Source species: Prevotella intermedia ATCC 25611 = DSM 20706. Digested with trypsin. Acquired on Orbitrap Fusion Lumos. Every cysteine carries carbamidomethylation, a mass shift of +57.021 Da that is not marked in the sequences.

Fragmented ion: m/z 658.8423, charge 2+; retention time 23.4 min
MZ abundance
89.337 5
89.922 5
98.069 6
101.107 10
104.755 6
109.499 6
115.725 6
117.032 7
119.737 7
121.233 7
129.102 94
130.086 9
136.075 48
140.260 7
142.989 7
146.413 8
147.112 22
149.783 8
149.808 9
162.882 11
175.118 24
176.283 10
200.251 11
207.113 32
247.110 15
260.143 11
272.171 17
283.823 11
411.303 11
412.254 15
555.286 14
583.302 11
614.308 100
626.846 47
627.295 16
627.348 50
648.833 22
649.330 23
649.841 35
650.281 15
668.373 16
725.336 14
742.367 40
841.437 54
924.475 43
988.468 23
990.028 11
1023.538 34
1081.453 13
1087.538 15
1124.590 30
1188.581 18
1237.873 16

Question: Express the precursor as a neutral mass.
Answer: Computed: 1315.670 Da. Method: (m/z − 1.00728) × 2.

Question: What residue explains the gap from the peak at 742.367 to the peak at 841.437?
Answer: A residue mass of 99.068, that of valine (V), matches the observed gap of 99.070.

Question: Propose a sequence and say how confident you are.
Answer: KTVM[+15.9949]VQPNMPR
P(correct): 0.99

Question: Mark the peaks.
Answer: 101.11 a1, 175.12 y1, 272.17 y2, 412.25 b4-CH4SO, 614.31 y5, 626.85 parent-CH4SO++, 627.35 parent-CH4SO++ isotope, 649.84 parent-H2O++, 725.34 y6-NH3, 742.37 y6, 841.44 y7, 924.48 y8-CH4SO, 988.47 y8, 1023.54 y9-CH4SO, 1087.54 y9, 1124.59 y10-CH4SO, 1188.58 y10

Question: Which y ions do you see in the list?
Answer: y1, y2, y5, y6, y7, y8, y9 and y10.

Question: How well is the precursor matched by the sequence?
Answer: The calculated value is m/z 658.8443, and the resulting error is -3.0 ppm.

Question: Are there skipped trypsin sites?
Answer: Missed sites: 1, after K1.

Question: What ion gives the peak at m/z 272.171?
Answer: The peak at m/z 272.171 is the ion y2, which here means the last 2 residues (PR), charge 1+.